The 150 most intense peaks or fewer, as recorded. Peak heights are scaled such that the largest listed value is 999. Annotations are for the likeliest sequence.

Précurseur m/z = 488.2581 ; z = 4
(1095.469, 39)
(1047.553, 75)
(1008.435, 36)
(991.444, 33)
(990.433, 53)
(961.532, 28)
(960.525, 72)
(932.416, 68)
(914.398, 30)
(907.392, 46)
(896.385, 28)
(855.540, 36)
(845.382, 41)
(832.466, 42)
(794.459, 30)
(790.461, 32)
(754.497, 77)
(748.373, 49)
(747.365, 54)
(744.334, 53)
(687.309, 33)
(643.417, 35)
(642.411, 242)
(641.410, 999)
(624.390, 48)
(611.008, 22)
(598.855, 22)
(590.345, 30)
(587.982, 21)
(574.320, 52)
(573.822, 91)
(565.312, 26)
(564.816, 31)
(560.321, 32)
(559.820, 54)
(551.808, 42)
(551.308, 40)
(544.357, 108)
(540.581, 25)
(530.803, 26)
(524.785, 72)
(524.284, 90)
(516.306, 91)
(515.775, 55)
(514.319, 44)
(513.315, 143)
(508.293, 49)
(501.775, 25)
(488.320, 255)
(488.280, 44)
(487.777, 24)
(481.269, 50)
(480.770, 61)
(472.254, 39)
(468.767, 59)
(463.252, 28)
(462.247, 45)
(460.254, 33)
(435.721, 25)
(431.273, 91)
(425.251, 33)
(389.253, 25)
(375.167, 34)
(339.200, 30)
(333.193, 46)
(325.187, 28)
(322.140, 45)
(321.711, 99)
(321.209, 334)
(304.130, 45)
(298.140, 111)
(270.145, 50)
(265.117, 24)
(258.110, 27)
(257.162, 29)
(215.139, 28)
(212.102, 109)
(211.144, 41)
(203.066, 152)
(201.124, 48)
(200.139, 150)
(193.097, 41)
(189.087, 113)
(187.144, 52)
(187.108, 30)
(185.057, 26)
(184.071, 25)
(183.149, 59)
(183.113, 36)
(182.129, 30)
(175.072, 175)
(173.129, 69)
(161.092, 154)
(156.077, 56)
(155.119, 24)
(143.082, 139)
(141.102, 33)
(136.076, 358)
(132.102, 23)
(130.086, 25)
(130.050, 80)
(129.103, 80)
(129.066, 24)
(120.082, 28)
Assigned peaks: y1-H2O at 129.103, y1-NH3 at 130.086, Y immonium at 136.076, a2 at 161.092, b2 at 189.087, int. GYT-H2O at 304.130, y5++ at 321.209, y5++ M+1 at 321.711, int. GYT at 322.140, int. PLQ at 339.200, y3 at 431.273, y4 at 544.357, y15+++ at 587.982, y5 at 641.410, y5 M+1 at 642.411, y5 M+2 at 643.417, y6 at 754.497, y7 at 855.540, b9-H2O at 914.398, b9 at 932.416, b10 at 1095.469
Candidate: STYDHSLAGYTLPLQRK (confidence 0.90)
Mods: none | Chemical formula: C87H136N24O27 | Share of listed intensity explained: 41% | Backbone bonds with an ion: 7 of 16 | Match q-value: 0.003 | Protein match: Ataxin-2-like protein (LOC113495904, A0A7E5VQT9) | Species: Trichoplusia ni | Measured neutral mass: 1949.003 Da | Stretches of unproven order: S1-T2, Y3-G9, Q15-K17

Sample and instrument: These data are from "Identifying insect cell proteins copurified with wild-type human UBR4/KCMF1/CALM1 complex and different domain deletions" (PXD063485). Sample from Trichoplusia ni. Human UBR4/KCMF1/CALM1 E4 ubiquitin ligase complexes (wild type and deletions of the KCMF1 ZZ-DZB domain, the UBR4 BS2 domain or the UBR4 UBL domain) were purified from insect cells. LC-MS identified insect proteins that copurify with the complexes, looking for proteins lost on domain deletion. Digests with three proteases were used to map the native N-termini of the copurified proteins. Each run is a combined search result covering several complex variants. Recorded for this sample: strain: High Five cells; material: purified recombinant human UBR4/KCMF1/CALM1 complex with copurified insect proteins; extract: HisTrap affinity and size-exclusion purification. Protease for the digest: Asp-N. Spectra were acquired by HCD fragmentation; the instrument was Orbitrap Exploris 480.